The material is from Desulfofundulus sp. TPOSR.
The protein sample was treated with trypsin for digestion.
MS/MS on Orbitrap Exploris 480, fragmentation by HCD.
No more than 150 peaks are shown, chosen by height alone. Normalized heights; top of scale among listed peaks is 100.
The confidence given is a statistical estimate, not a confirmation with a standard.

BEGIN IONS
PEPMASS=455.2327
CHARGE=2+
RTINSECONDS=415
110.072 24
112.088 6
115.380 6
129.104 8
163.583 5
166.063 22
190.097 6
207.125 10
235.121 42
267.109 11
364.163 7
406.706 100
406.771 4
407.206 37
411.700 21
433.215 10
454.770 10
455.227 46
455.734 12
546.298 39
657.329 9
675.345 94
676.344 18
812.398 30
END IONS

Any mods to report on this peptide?
No, none.

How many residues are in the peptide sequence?
Peptide length = 8 residues.

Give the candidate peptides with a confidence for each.
PHEINGSR (high, 98%)

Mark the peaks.
immonium H (110.072); immonium R-17 (112.088); a2 (207.125); b2 (235.121); int HE (267.109); b3 (364.163); y7^2 (406.706); y7^2 13C (407.206); y4 (433.215); y5 (546.298); y6-18 (657.329); y6 (675.345); y6 13C (676.344); y7 (812.398)

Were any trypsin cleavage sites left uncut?
None.